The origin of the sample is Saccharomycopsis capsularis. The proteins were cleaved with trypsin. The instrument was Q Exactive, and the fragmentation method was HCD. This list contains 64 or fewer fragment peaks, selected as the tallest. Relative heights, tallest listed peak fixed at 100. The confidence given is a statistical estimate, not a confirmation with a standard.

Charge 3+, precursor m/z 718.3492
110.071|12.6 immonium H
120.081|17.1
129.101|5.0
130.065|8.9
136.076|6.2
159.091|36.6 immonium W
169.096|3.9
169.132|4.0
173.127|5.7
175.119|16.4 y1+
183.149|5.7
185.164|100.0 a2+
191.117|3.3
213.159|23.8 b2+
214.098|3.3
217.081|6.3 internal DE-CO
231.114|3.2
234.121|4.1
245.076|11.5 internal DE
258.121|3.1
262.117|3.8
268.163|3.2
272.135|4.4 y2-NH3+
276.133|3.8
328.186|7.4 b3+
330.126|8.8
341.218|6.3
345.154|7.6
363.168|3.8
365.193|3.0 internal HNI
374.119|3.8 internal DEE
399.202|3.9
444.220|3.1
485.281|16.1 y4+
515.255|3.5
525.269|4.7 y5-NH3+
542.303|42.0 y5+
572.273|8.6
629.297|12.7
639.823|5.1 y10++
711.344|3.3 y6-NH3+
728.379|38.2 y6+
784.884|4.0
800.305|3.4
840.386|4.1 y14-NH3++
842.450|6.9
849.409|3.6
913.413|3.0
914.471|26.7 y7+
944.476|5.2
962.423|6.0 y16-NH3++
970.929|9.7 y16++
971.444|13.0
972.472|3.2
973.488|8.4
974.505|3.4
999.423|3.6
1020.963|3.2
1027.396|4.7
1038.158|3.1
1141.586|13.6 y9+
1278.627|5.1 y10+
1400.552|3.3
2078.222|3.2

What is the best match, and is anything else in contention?
IVDEETSTHNIWWGPVNR (secure)

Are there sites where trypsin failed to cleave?
No missed sites.

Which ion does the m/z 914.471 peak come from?
The peak at m/z 914.471 is y7+: the last 7 residues (WWGPVNR), charge 1+.